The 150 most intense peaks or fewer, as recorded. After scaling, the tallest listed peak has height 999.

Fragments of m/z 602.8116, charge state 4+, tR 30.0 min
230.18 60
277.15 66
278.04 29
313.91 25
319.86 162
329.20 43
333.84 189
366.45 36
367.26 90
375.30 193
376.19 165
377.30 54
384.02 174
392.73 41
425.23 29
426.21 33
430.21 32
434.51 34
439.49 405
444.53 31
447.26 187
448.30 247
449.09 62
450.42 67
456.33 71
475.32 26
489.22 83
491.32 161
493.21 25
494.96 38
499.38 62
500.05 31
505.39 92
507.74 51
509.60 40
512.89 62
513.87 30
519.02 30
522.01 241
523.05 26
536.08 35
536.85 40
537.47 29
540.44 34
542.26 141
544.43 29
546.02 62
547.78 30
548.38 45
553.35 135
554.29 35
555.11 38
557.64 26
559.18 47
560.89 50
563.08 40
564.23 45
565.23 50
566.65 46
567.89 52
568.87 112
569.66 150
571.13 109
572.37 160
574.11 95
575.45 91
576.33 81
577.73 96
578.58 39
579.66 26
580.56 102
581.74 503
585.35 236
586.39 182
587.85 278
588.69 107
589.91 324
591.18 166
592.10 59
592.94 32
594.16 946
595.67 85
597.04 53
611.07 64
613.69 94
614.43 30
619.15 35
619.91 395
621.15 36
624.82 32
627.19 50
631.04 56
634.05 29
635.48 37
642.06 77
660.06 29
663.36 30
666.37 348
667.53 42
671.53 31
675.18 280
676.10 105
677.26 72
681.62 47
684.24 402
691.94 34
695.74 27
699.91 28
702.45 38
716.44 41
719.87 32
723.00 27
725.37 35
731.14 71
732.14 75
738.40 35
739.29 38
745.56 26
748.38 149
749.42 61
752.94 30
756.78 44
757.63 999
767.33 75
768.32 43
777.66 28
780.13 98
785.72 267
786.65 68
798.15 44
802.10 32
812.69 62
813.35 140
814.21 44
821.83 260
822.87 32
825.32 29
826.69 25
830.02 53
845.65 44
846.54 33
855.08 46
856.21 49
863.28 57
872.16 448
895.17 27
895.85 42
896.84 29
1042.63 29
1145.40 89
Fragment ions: 491.32 is y2; 489.22 is y6++; 569.66 is y7++; 619.91 is y8++; 684.24 is y9++; 757.63 is y10++; 505.39 is y10+++; 821.83 is y11++; 872.16 is y12++; 581.74 is y12+++; 367.26 is b1; 553.35 is b2; 666.37 is b3; 333.84 is b3++; 767.33 is b4; 448.30 is b5++; 522.01 is b6++; 554.29 is b2 isotope; 667.53 is b3 isotope; 768.32 is b4 isotope
Top hit: [+229.1629]-HWLTQFQTC[+57.0215]YHSVDK[+229.1629] (confident)
Matched intensity: 33% | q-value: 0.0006 | Protein: N-acetylglutamate synthase, mitochondrial (Nags, Q8R4H7) | Residues: 115-129 | Measured neutral mass: 2407.217 Da | Order not shown by the fragments: Y10-V13, D14-K15

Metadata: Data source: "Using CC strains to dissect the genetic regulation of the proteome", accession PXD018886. Derived from Mus musculus. Recorded for this sample: material: liver; strain: Collaborative Cross inbred strains (mixed); mixed: 10 Collaborative Cross mice of both sexes plus pooled reference channel. The proteins had been digested by trypsin. Instrument: Orbitrap Fusion Lumos; fragmentation: CID. Fragments were measured at unit resolution, so match them within 0.5 m/z.